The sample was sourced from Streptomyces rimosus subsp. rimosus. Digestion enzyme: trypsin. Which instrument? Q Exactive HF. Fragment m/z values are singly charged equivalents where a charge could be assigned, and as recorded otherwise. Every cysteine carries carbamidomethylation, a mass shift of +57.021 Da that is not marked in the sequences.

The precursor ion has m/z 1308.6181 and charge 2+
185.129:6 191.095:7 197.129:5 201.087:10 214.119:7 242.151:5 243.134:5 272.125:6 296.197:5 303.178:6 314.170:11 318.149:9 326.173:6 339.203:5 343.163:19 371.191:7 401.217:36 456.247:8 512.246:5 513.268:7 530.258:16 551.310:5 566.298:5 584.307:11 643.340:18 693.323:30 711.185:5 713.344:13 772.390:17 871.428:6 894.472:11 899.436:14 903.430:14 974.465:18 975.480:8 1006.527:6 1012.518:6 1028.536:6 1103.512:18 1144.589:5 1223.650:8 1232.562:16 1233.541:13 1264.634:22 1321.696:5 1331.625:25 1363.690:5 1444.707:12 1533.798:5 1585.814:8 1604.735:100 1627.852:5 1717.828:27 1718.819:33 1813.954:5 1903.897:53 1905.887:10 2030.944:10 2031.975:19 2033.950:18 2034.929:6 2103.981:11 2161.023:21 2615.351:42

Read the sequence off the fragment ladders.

Taking the precursor at m/z 1308.6181 with its charge of 2+, we get a neutral mass of 2615.222 Da.

y ladder from the C-terminus, baseline water + proton = 19.018:
y 401.217: +382.199 = a gap that this step does not resolve
y 530.258: +129.041 = E
y 643.340: +113.082 = L/I
y 772.390: +129.050 = E
y 903.430: +131.040 = M
y 974.465: +71.035 = A
y 1103.512: +129.047 = E
y 1232.562: +129.050 = E
y 1331.625: +99.063 = V
y 1444.707: +113.082 = L/I
y 1604.735: +160.028 = C(+57.02)
y 1717.828: +113.093 = L/I
y 1903.897: +186.069 = W
y 2103.981: +200.084 = a mass that would fit A + E
Remainder from the last y ion to MH+: 512.25 = a gap that this step does not resolve

b fragments, read from the N-terminus, starting with one proton (1.007):
b 214.119: +213.112 = a mass that would fit G + R, or N + V
b 343.163: +129.044 = E
b 456.247: +113.084 = L/I
b 513.268: +57.021 = G
b 584.307: +71.039 = A
b 713.344: +129.037 = E
b 899.436: +186.092 = W
b 1012.518: +113.082 = L/I

Sequence with mass gaps: [gap 213.112]ELGAEWLCLVEEAMELE[gap 382.199]. L stands for leucine or isoleucine, which have the same mass.

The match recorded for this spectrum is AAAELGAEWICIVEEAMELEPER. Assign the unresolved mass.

213.112: AAA, 213.111 by calculation
382.199: PER, 382.196 by calculation
Total: 2615.225 Da calculated, 2615.222 Da from the precursor.

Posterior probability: 99%
Fragment ions: 401.217 (y3 +PER) | 530.258 (y4 +E) | 643.340 (y5 +L) | 772.390 (y6 +E) | 903.430 (y7 +M) | 974.465 (y8 +A) | 1103.512 (y9 +E) | 1232.562 (y10 +E) | 1331.625 (y11 +V) | 1444.707 (y12 +I) | 1604.735 (y13 +C) | 1717.828 (y14 +I) | 1903.897 (y15 +W) | 2103.981 (y17 +AE) | 2161.023 (y18 +G) | 214.119 (b3 +AAA) | 343.163 (b4 +E) | 456.247 (b5 +L) | 513.268 (b6 +G) | 584.307 (b7 +A) | 713.344 (b8 +E) | 899.436 (b9 +W) | 1012.518 (b10 +I) | 512.246 (y4-H2O) | 566.298 (b7-H2O) | 201.087 (AE internal) | 242.151 (LGA internal) | 243.134 (EL internal) | 272.125 (AAE internal) | 314.170 (AEL internal) | 1718.819 (y14 13C)